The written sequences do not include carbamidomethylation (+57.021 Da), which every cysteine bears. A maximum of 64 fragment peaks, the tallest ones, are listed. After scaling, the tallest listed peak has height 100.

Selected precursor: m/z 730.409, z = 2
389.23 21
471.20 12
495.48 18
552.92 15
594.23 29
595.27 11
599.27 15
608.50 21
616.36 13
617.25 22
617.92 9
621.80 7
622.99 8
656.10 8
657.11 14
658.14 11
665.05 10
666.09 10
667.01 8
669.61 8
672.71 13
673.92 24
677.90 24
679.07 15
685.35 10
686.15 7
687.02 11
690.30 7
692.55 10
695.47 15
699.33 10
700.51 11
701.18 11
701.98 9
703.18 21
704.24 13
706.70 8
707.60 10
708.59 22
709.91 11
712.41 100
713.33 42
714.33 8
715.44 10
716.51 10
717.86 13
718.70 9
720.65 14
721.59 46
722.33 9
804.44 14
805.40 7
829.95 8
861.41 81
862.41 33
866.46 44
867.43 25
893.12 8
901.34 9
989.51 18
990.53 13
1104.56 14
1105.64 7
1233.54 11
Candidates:
1. LLEDKGTSTQLVR: very strong
Chemical formula: C62H110N18O22
Cleavages seen: 7 of 12
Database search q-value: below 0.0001
Protein match: Cell cycle progression protein 1 (Ccpg1, Q640L3)
Precursor neutral mass: 1458.803 Da
Fragment ions:
471.20 b4
552.92 y10²⁺
599.27 b5
616.36 y5
617.25 y11²⁺
673.92 y12²⁺
685.35 y6-H2O
721.59 p-H2O²⁺
804.44 y7
805.40 y7+i
861.41 y8
862.41 y8+i
989.51 y9
990.53 y9+i
1104.56 y10
1105.64 y10+i
1233.54 y11

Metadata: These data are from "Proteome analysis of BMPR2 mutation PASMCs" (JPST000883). Species of origin: Mus musculus. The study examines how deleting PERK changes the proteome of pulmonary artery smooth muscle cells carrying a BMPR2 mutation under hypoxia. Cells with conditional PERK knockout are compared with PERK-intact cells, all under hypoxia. Conditions of this sample: material: pulmonary artery smooth muscle cells; genotype: BMPR2 mutant, PERK conditional knockout; treatment: hypoxia. Protease for the digest: trypsin. Note that the instrument was Orbitrap Fusion ETD. Expect fragment mass errors of up to 0.5 m/z.